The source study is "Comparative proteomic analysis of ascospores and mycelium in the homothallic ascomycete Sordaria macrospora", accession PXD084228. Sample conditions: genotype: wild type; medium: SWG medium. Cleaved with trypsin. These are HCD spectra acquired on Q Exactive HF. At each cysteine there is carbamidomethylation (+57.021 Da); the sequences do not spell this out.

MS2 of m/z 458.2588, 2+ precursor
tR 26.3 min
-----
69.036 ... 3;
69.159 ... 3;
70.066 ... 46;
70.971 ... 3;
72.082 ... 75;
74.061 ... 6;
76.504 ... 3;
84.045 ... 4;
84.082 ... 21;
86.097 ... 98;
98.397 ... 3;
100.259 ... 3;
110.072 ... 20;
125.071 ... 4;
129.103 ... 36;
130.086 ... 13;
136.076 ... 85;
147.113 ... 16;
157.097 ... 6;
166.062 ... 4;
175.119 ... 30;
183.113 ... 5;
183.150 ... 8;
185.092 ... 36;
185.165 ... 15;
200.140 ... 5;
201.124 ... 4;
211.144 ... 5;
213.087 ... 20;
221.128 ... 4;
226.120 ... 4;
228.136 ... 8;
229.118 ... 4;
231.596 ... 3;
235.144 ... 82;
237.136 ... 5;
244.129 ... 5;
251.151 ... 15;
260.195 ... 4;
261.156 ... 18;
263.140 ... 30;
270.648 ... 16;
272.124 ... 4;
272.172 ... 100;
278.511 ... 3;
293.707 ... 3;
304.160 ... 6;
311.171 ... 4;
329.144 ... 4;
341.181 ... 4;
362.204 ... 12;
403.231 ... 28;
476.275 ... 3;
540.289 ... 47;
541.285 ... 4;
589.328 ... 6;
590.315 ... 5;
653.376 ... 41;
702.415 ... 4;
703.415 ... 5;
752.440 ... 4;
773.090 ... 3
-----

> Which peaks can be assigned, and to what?
y1 +R (175.119) | y2 +E (304.160) | y3 +V (403.231) | y4 +H (540.289) | y4²⁺ (270.648) | y5 +I (653.376) | y6 +V (752.440) | b2 +YV (263.140) | a2 (235.144) | internal VE-CO (201.124) | internal VE (229.118) | internal HV (237.136) | internal IH (251.151) | V immonium (72.082) | E-H2O immonium (84.045) | L/I immonium (86.097) | H immonium (110.072) | Y immonium (136.076)

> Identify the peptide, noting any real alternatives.
YVIHVER (prob. 99%)